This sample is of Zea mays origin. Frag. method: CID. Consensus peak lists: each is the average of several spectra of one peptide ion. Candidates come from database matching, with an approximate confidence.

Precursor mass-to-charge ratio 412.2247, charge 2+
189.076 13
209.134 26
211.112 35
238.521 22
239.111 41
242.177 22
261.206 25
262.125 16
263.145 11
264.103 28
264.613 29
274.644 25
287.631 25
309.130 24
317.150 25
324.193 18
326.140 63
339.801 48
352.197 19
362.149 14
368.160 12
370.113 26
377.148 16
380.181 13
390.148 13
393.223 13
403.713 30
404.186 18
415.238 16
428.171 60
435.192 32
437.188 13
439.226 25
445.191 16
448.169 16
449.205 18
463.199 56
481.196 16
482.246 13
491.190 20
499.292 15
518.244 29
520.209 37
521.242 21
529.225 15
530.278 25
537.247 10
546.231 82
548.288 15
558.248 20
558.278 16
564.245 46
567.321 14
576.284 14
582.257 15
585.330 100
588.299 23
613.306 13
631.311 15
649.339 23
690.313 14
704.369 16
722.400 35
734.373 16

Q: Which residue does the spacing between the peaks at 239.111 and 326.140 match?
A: The step is 87.029; serine (S) has residue mass 87.032 and matches it.

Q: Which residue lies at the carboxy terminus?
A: That is lysine (K).

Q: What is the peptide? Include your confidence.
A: THSHTIK (confidence 98%)

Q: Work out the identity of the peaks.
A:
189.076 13 unassigned
209.134 26 unassigned
211.112 35 unassigned
238.521 22 unassigned
239.111 41 b2
242.177 22 unassigned
261.206 25 unassigned
262.125 16 unassigned
263.145 11 unassigned
264.103 28 unassigned
264.613 29 unassigned
274.644 25 unassigned
287.631 25 unassigned
309.130 24 unassigned
317.150 25 unassigned
324.193 18 unassigned
326.140 63 b3
339.801 48 unassigned
352.197 19 HTI internal
362.149 14 HSH internal
368.160 12 unassigned
370.113 26 unassigned
377.148 16 unassigned
380.181 13 unassigned
390.148 13 unassigned
393.223 13 unassigned
403.713 30 unassigned
404.186 18 unassigned
415.238 16 unassigned
428.171 60 unassigned
435.192 32 unassigned
437.188 13 unassigned
439.226 25 SHTI internal
445.191 16 b4-H2O
448.169 16 unassigned
449.205 18 unassigned
463.199 56 b4
481.196 16 unassigned
482.246 13 unassigned
491.190 20 unassigned
499.292 15 unassigned
518.244 29 unassigned
520.209 37 unassigned
521.242 21 unassigned
529.225 15 unassigned
530.278 25 unassigned
537.247 10 unassigned
546.231 82 b5-H2O
548.288 15 unassigned
558.248 20 unassigned
558.278 16 unassigned
564.245 46 b5
567.321 14 y5-H2O
576.284 14 unassigned
582.257 15 unassigned
585.330 100 y5
588.299 23 unassigned
613.306 13 unassigned
631.311 15 unassigned
649.339 23 unassigned
690.313 14 unassigned
704.369 16 y6-H2O
722.400 35 unassigned
734.373 16 unassigned

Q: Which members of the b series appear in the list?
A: b2, b3, b4 and b5.

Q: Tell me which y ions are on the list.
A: y5.